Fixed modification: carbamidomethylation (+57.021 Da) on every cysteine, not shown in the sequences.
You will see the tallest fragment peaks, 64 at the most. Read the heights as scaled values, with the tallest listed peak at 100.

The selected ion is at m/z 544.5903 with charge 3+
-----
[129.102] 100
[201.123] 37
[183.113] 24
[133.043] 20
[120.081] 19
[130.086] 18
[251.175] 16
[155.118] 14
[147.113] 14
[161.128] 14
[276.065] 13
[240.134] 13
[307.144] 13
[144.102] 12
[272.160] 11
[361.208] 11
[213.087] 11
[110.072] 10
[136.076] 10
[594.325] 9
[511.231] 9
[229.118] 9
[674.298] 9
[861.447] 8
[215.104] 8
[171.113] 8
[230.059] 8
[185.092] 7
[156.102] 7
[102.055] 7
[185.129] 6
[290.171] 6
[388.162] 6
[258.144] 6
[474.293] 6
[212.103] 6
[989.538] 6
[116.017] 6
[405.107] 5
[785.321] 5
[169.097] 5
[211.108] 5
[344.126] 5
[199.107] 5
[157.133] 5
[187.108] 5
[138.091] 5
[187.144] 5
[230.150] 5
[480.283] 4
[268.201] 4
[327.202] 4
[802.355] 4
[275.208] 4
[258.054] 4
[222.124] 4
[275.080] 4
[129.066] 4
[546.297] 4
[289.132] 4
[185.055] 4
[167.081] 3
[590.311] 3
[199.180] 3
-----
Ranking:
#1 CN[Deamidated]LLAEKQYGFCK [good, 95%]
Modifications: deamidation on N2 | Formula: C71H110N18O22S2 | Calculated mass: 1630.7484 Da | Matched intensity: 39% | Protein match: Alpha-2-HS-glycoprotein (AHSG, P02765) | Residues: 219-231 | Taxon: Homo sapiens | Measured neutral mass: 1630.749 Da | Stretches of unproven order: C1-N2, L3-K7, G10-F11
Matched peaks: E immonium at 102.06, F immonium at 120.08, y1-H2O at 129.10, y1-NH3 at 130.09, a1 at 133.04, Y immonium at 136.08, y1 at 147.11, b2-H2O at 258.05, b2 at 276.07, y2-H2O at 289.13, y2 at 307.14, y4 at 511.23, y5 at 674.30, y6 at 802.36

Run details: The sample analysed here came from Homo sapiens. Sample conditions: strain: normal human dermal fibroblasts (primary); material: cell culture supernatant (secreted proteins); treatment: untreated control; method: label-free DDA, Q Exactive. The peptides result from digestion with trypsin. Fragment ions were generated by HCD.